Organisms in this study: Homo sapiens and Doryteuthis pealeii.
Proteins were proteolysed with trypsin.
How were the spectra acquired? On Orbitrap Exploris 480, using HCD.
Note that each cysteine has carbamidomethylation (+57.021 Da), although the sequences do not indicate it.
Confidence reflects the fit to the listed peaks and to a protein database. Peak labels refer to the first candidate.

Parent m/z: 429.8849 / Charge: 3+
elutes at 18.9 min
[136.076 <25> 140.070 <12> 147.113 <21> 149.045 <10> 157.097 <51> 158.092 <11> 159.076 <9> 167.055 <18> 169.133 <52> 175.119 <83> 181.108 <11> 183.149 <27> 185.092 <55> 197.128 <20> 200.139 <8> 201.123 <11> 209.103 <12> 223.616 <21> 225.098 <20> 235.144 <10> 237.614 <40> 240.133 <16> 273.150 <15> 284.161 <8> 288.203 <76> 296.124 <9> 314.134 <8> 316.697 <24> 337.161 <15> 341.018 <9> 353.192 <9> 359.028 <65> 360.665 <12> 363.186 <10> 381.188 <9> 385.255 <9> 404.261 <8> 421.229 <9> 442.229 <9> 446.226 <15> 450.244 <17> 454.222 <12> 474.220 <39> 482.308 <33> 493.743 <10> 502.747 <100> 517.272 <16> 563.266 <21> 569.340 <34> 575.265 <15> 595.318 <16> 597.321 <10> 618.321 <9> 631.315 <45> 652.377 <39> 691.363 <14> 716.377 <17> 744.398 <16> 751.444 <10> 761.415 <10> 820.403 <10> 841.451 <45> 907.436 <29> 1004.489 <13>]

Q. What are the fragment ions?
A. 147.113 = y1, 157.097 = a2, 185.092 = b2, 237.614 = y4-H2O++, 284.161 = b3, 296.124 = int. PSE-H2O, 314.134 = int. PSE, 363.186 = y3, 442.229 = int. PSEK, 454.222 = y8++, 474.220 = y4-H2O, 493.743 = y9-H2O++, 502.747 = y9++, 563.266 = y5, 691.363 = y6, 820.403 = y7, 907.436 = y8, 1004.489 = y9

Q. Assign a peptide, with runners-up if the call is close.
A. SPVPSEKAESEK (confidence 99%)

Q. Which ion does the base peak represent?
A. m/z 502.747 is assigned as y9++, that is, the last 9 residues (PSEKAESEK), charge 2+.